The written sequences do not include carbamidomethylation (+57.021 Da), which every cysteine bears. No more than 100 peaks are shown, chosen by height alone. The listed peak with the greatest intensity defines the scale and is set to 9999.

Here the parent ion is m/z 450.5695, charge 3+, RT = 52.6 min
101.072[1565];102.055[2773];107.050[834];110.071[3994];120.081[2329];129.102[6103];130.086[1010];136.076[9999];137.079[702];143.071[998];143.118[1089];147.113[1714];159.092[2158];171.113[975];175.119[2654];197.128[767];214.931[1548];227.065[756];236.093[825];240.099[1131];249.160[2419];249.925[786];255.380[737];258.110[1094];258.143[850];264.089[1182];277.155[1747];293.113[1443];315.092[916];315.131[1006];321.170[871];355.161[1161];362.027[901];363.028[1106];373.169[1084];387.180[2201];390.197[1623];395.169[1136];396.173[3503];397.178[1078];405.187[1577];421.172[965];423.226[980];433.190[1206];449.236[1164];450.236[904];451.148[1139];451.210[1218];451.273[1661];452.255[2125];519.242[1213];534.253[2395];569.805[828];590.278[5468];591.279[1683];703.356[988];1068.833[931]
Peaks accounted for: 101.072 immonium Q, 102.055 immonium E, 129.102 y1-H2O+, 130.086 y1-NH3+, 136.076 immonium Y, 137.079 immonium Y iso1, 147.113 y1+, 249.160 a2+, 258.143 y2-H2O+, 277.155 b2+, 315.131 internal AEN, 373.169 y3-NH3+, 390.197 y3+, 421.172 internal YEQ, 519.242 y4+, 534.253 b4+, 590.278 y5+, 591.279 y5+ iso1, 703.356 y6+
Sequence: LYEQILAENEK, probability 0.99
PTMs: none | Formula: C60H96N14O21 | Calculated mass: 1348.6874 Da | Matched intensity: 47% | Cleavages seen: 7 of 10 | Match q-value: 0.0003 | Protein: Protein phosphatase 1 regulatory subunit 12A (PPP1R12A, O14974) | Species: Homo sapiens

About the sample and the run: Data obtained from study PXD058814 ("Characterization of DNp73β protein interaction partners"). Sample: Homo sapiens. Sample conditions: strain: Saos-2; material: cells; extract: co-immunoprecipitate. The digest was prepared with trypsin. Instrument used: Q Exactive HF. Fragmentation used: HCD.